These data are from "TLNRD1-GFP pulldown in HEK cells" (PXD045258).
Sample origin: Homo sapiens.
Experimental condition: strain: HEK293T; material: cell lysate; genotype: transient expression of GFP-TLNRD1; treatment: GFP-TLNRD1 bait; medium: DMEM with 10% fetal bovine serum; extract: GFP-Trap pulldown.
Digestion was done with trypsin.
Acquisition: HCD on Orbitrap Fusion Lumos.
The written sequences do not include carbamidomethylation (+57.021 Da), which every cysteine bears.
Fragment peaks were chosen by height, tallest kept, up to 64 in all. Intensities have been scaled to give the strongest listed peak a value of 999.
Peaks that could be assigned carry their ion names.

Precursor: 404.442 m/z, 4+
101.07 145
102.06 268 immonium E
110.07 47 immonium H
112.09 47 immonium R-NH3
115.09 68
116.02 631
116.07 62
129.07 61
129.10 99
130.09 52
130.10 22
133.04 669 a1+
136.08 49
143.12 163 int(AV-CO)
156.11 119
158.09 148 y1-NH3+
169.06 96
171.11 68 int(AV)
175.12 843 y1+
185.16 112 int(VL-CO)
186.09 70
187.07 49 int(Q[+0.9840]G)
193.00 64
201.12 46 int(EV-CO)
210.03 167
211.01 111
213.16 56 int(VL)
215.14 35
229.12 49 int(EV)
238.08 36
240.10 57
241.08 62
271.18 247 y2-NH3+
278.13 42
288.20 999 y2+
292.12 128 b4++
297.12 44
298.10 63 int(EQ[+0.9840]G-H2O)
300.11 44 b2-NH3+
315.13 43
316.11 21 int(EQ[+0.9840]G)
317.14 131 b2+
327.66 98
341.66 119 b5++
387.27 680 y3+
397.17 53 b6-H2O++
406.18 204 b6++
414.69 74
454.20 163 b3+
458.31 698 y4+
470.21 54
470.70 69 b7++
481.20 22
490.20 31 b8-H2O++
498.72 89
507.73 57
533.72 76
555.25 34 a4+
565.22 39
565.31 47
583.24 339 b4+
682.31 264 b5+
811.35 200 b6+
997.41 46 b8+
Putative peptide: CRHEVEQ[+0.9840]GCAVLR
Confidence: 0.90
Formula: C64H107N23O22S2 | Calculated mass: 1613.7402 Da | Bond coverage: 11 of 12 | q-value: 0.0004 | Protein's organism: Homo sapiens | Neutral mass: 1613.739 Da